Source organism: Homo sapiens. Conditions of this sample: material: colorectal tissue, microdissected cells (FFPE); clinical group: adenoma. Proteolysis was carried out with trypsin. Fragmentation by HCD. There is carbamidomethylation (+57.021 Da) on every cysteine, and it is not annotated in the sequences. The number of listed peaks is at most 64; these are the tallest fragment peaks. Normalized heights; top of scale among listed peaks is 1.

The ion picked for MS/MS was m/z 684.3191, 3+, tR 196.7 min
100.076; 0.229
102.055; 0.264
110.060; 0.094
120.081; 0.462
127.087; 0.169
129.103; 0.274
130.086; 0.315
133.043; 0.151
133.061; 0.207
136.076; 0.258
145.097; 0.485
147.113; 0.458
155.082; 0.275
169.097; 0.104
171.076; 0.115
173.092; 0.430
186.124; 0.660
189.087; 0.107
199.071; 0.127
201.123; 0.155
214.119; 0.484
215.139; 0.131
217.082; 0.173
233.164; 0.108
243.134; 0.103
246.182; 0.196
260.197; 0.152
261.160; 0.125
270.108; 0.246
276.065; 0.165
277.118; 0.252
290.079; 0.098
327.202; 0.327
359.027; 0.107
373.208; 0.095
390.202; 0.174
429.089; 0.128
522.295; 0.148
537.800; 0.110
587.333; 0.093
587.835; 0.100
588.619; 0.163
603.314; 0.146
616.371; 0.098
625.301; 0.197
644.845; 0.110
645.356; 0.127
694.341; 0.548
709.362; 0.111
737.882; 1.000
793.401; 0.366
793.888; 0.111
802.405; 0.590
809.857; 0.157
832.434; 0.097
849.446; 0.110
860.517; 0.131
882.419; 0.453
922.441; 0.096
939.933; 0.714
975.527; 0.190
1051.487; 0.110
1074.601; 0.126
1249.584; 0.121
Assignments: 147.113 [y1 +K]; 260.197 [y2 +I]; 616.371 [y5 +REA]; 860.517 [y7 +ML]; 975.527 [y8 +D]; 1074.601 [y9 +V]; 537.800 [y9(2+)]; 587.333 [y10(2+) +V]; 644.845 [y11(2+) +D]; 709.362 [y12(2+) +E]; 737.882 [y13(2+) +G]; 802.405 [y14(2+) +E]; 882.419 [y15(2+) +C]; 588.619 [y15(3+)]; 939.933 [y16(2+) +D]; 173.092 [b2 +AT]; 129.103 [y1-H2O]; 130.086 [y1-NH3]; 793.401 [y14-H2O(2+)]; 793.888 [y14-NH3(2+)]; 155.082 [b2-H2O]; 270.108 [b3-H2O]; 145.097 [a2]; 189.087 [int. TD-CO]; 199.071 [int. TD-H2O]; 217.082 [int. TD]; 276.065 [int. DC]; 290.079 [int. CE]; 102.055 [imm E]; 133.043 [imm C(cam)]; 587.835 [y10(2+)+i]
Potential peptides:
1. ATDCEGEDVVDMLREAIK [99%]
Error: +0.4 ppm
Bond coverage: 13 of 17
Protein match: Hexokinase HKDC1 (HKDC1, Q2TB90)
Position in protein: 624-641
Taxon: Homo sapiens
Order not fixed by the main ion series: A1-T2, M12-L13, R14-A16